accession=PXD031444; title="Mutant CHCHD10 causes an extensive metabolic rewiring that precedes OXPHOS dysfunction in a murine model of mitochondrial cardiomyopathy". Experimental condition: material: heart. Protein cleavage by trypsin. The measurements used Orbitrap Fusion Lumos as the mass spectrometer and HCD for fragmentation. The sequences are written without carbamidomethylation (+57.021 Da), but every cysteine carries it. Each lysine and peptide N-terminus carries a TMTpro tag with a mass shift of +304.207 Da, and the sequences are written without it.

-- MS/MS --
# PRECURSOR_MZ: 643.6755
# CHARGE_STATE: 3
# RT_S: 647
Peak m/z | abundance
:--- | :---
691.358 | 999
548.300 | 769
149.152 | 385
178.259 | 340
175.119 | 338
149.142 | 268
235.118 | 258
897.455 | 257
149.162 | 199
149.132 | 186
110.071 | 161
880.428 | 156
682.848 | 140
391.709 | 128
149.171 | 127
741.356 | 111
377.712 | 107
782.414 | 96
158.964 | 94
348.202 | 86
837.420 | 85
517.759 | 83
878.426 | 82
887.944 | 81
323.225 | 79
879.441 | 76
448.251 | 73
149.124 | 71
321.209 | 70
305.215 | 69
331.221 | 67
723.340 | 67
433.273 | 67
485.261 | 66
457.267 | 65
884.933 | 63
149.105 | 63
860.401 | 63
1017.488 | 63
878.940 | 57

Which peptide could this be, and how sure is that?
QDPHLHPENPERR
P(correct): 99%

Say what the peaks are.
y11++ at 691.358, b2 at 548.300, y1 at 175.119, internal-PH at 235.118, y7 at 897.455, imm H at 110.071, y7-NH3 at 880.428, y11-NH3++ at 682.848, b4++ at 391.709, b4 at 782.414, internal-PHL at 348.202, y8++ at 517.759, y7-H2O at 879.441, b5++ at 448.251, tag ion at 305.215, y2 at 331.221, internal-PENPER at 723.340, b1 at 433.273, internal-PHLH at 485.261, y8-NH3 at 1017.488

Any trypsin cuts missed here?
Missed cleavage count: 1; located after R12.